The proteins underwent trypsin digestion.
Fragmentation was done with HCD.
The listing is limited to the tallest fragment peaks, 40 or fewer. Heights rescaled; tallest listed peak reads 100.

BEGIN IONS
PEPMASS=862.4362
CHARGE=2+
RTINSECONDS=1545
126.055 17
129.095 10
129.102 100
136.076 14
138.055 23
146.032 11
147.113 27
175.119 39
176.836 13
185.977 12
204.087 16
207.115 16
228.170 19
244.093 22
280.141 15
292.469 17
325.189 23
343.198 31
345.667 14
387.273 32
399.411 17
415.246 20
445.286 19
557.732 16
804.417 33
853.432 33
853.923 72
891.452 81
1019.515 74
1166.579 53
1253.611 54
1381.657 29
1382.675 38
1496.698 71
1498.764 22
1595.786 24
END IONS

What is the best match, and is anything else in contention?
KVDQSFQSTSNDVIR
Assignment confidence: 0.99
Close rivals: none

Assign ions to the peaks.
175.119 [y1], 228.170 [b2], 244.093 [int(DQ)], 325.189 [b3-H2O], 343.198 [b3], 387.273 [y3], 804.417 [y7], 853.432 [precursor-H2O^2+], 853.923 [precursor-NH3^2+], 891.452 [y8], 1019.515 [y9], 1166.579 [y10], 1253.611 [y11], 1381.657 [y12], 1496.698 [y13], 1595.786 [y14]